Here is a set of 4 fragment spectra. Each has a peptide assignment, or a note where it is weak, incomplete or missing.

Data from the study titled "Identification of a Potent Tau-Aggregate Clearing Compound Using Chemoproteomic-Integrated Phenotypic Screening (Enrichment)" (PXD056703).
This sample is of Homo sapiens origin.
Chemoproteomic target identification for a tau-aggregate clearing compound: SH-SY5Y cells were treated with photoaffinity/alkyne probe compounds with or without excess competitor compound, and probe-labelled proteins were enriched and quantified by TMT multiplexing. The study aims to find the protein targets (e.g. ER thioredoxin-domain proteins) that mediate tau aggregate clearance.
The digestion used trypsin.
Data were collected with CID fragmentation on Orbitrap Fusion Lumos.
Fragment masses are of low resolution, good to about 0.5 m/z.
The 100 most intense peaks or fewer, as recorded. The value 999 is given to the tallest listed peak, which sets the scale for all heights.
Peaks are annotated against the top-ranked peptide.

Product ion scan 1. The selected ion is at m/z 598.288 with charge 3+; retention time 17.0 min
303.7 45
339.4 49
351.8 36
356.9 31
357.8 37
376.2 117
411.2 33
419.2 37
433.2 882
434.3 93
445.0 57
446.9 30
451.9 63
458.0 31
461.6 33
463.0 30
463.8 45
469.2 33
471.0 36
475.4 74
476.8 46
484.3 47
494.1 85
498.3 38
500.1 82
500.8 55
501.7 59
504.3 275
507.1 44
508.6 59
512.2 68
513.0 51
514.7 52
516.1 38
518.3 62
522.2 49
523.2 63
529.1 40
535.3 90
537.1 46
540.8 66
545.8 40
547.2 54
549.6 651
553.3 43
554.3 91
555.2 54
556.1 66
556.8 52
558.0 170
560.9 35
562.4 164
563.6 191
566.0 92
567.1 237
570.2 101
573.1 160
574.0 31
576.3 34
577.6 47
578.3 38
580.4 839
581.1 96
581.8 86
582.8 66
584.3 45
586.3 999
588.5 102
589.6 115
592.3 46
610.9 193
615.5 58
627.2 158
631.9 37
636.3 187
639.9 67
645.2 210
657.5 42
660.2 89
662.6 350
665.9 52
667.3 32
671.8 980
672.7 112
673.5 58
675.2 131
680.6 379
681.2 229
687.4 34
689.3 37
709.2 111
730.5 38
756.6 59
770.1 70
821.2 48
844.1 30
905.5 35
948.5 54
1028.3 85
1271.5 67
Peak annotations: 376.2 y1, 433.2 y2, 504.3 y3, 567.1 y10 2+, 610.9 y11 2+, 675.2 y13 2+, 445.0 b6, 573.1 b8, 660.2 b9, 1028.3 b13, 645.2 b16 2+, 680.6 b17 2+, 709.2 b18 2+, 549.6 b14-H2O 2+, 636.3 b16-H2O 2+, 671.8 b17-H2O 2+, 434.3 y2 13C, 574.0 b8 13C
Possible sequences:
1. GGSGGEGASPSPSSSSAGK[TMT6plex] | 0.99
Backbone bonds with an ion: 7 of 18
Source protein: Microtubule cross-linking factor 3 (MTCL3, Q5TF21)
Stretches of unproven order: G1-E6, G7-A8, P10-S13

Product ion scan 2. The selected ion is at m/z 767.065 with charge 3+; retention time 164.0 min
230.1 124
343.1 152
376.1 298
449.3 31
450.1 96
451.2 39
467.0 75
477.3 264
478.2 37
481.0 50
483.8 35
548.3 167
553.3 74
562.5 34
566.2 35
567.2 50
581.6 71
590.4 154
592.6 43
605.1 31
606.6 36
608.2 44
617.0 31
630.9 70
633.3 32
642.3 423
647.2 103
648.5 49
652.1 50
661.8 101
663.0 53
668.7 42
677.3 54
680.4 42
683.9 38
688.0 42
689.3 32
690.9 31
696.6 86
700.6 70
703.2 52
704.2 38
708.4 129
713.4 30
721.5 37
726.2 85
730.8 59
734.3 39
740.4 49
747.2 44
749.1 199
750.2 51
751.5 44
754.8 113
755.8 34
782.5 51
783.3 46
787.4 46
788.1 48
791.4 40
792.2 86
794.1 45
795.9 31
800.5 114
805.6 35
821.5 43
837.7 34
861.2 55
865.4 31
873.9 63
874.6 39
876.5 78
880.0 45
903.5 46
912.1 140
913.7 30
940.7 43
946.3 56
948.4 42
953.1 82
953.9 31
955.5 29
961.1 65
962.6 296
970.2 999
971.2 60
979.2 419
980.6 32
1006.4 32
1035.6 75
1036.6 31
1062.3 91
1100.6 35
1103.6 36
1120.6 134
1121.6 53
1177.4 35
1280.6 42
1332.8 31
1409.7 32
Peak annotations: 376.1 y1, 477.3 y2, 548.3 y3, 677.3 y4, 792.2 y5, 590.4 y8 2+, 713.4 y10 2+, 800.5 y12 2+, 873.9 y13 2+, 979.2 y15 2+, 1035.6 y16 2+, 230.1 b3, 343.1 b4, 553.3 b6, 787.4 b8, 1120.6 b11, 661.8 b13 2+, 754.8 b14 2+, 912.1 b17 2+, 962.6 b18 2+, 970.2 y15-H2O 2+, 1062.3 y17-H2O 2+, 478.2 y2 13C, 1121.6 b11 13C
Possible sequences:
1. SAALPIFSSFVSNWDEATK[TMT6plex] | 0.99
Backbone bonds with an ion: 13 of 18
Source protein: Ribosomal L1 domain-containing protein 1 (RSL1D1, O76021)
Stretches of unproven order: S1-A3, P5-I6, F10-V11, S12-N13

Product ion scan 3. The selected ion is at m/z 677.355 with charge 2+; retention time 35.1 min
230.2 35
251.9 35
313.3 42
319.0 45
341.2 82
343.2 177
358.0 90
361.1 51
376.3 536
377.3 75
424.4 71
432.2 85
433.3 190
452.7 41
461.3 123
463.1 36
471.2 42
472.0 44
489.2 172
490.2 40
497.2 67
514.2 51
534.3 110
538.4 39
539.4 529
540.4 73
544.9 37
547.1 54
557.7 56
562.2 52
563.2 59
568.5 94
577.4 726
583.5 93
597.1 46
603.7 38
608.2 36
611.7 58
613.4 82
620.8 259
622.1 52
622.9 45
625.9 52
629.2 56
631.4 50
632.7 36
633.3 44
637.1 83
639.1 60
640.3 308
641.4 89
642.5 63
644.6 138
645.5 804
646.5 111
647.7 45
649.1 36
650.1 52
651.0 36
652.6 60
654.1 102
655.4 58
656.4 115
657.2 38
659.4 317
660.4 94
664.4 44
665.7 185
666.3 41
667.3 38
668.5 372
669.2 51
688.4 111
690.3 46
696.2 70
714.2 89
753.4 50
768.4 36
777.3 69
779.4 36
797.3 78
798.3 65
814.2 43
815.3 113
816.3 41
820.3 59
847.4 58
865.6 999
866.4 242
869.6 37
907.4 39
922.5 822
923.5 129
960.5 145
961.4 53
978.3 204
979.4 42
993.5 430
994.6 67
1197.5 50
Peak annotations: 376.3 y1, 539.4 y2, 640.3 y3, 768.4 y4, 865.6 y5, 433.3 y5 2+, 922.5 y6, 993.5 y7, 577.4 y8 2+, 620.8 y9 2+, 361.1 b3, 432.2 b4, 489.2 b5, 815.3 b8, 978.3 b9, 847.4 y5-H2O, 568.5 y8-H2O 2+, 343.2 b3-H2O, 471.2 b5-H2O, 696.2 b7-H2O, 797.3 b8-H2O, 960.5 b9-H2O, 668.5 precursor-H2O 2+, 377.3 y1 13C, 490.2 b5 13C, 540.4 y2 13C, 641.4 y3 13C, 816.3 b8 13C, 866.4 y5 13C, 923.5 y6 13C, 979.4 b9 13C, 994.6 y7 13C
Possible sequences:
1. ISC[Carbamidomethyl]AGPQTYK[TMT6plex] | 0.99
Backbone bonds with an ion: 9 of 9
Source protein: Zinc finger RNA-binding protein (ZFR, Q96KR1)
Stretches of unproven order: none

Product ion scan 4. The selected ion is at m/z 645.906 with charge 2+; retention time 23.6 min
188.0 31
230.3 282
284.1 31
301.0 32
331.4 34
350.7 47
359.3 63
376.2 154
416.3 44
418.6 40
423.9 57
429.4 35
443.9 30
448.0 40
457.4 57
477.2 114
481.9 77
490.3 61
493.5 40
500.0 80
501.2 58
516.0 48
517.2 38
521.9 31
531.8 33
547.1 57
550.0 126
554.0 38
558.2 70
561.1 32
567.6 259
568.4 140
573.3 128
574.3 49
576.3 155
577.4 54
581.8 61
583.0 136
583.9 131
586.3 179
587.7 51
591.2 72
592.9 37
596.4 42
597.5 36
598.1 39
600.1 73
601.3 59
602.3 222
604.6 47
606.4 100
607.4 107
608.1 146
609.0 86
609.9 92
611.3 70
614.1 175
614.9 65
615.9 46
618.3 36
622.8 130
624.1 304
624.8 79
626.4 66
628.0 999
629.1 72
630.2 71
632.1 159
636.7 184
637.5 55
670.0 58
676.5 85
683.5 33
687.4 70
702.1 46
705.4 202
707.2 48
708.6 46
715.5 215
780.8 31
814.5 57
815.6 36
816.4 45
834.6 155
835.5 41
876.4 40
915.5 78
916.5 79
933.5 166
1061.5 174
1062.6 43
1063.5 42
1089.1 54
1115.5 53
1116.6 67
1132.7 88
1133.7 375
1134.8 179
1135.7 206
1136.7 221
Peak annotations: 376.2 y1, 477.2 y2, 576.3 y3, 705.4 y4, 834.6 y5, 933.5 y6, 457.4 b2, 586.3 b3, 715.5 b4, 814.5 b5, 816.4 y5-H2O, 916.5 y6-NH3, 636.7 precursor-H2O 2+, 577.4 y3 13C, 815.6 b5 13C, 835.5 y5 13C
Possible sequences:
1. K[TMT6plex]VEEVTK[TMT6plex] | 0.80
2. [TMT6plex]-KVEEVTK[TMT6plex] | 0.05
The fragments leave the site open.
Source protein: Nuclear pore glycoprotein p62 (NUP62, P37198)